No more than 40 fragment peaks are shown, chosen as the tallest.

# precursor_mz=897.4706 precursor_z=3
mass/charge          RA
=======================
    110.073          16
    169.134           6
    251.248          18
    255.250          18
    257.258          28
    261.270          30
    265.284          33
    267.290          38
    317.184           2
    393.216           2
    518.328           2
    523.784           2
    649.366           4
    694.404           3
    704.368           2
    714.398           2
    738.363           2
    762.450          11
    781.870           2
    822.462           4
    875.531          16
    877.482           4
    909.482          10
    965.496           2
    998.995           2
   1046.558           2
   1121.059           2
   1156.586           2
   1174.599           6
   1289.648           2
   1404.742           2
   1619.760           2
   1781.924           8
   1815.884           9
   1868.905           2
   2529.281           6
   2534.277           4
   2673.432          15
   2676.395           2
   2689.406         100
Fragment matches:
| m/z | ion |
|---|---|
| 694.404 | y3 |
| 822.462 | y4 |
| 909.482 | y5 |
| 1046.558 | y6 |
| 523.784 | y6 2+ |
| 1174.599 | y8 |
| 1289.648 | y9 |
| 738.363 | y11 2+ |
| 781.870 | y12 2+ |
| 1619.760 | y13 |
| 1815.884 | y15 |
| 518.328 | b2 |
| 649.366 | b3 |
| 762.450 | b4 |
| 875.531 | b5 |
| 1781.924 | b15 |
| 998.995 | b17 2+ |
| 1156.586 | y8-H2O |
| 110.073 | immonium H |
Peptide: (tmtpro)-NVMLLPVGSADDGAHSQNEK(tmtpro) (prob. 99%)
Matched intensity: 25% | Backbone bonds with an ion: 13 of 19 | Protein match: Cytosolic non-specific dipeptidase (Cndp2, G3I692) | Position in protein: 431-450 | Protein's organism: Cricetulus griseus

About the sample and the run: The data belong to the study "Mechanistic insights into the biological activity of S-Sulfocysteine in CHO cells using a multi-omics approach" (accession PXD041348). Derived from Cricetulus griseus. The sample: run type: fraction series; strain: CHO-K1 GS; material: cells; extract: tryptic peptides, high pH reversed-phase fraction; fraction: fraction 2. Peptides were generated by digestion with trypsin. Instrument of acquisition: timsTOF Pro.